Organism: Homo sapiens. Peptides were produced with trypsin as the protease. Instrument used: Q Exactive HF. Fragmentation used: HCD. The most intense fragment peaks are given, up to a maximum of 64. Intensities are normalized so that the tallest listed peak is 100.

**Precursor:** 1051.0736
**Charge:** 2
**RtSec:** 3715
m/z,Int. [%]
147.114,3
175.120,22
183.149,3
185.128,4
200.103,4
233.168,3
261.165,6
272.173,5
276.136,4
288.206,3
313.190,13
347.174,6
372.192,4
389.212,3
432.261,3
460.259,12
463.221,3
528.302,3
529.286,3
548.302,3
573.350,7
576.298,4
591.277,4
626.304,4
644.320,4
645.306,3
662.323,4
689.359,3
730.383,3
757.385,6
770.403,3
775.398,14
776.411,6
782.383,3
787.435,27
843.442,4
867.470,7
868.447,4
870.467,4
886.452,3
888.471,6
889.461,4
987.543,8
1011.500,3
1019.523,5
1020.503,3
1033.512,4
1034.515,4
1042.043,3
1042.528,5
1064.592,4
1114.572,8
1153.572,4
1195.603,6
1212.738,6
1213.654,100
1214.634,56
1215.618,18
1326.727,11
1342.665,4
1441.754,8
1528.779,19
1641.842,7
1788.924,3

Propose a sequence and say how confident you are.
IAQFLSDIPETVPLSTVN(+0.98)R (98%)

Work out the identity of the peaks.
y1 175.120
b2 185.128
int. AQ 200.103
int. QF 276.136
b3 313.190
int. AQF 347.174
y3-17 372.192
y3 389.212
a4 432.261
b4 460.259
int. FLSD 463.221
b5 573.350
b7-18 757.385
y7-17 770.403
b7 775.398
y7 787.435
b8-18 870.467
y16-17(2+) 886.452
b8 888.471
y9 987.543
parent-18(2+) 1042.043
b10 1114.572
y11 1213.654
b11 1215.618
y12 1326.727
y13 1441.754
y14 1528.779
y15 1641.842
y16 1788.924

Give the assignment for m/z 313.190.
The ion observed at m/z 313.190 is b3. It represents the first 3 residues (IAQ), charge 1+.

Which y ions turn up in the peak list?
y1, y3, y7, y9, y11, y12, y13, y14, y15 and y16.